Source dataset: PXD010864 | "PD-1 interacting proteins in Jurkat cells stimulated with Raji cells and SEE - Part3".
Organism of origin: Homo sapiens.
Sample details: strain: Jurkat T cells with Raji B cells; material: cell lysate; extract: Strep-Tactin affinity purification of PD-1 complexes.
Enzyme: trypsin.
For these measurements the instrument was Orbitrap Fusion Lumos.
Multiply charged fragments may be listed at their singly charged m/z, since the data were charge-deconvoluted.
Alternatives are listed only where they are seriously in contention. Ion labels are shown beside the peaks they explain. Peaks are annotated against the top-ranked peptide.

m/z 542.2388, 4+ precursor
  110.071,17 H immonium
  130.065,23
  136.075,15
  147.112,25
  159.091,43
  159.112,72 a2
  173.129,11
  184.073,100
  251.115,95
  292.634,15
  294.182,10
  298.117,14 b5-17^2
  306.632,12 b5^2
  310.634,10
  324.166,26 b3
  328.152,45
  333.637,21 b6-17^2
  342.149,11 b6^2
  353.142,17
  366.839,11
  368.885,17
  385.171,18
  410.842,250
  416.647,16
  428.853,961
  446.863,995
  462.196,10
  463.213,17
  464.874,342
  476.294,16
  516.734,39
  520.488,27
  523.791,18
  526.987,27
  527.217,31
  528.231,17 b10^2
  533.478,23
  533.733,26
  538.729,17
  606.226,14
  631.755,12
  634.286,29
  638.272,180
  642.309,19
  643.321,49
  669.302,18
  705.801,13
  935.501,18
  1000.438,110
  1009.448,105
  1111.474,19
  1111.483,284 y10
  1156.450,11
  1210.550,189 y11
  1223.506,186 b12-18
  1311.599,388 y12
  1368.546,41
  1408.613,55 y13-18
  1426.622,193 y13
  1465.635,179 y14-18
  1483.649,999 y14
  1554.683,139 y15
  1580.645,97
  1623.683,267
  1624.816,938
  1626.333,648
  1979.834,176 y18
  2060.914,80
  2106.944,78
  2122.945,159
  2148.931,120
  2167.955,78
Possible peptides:
  SVHC(cam)QAGDTVGEGDLLVELE with a calcium ion in place of two protons (+37.947 Da); the site is not settled | 25%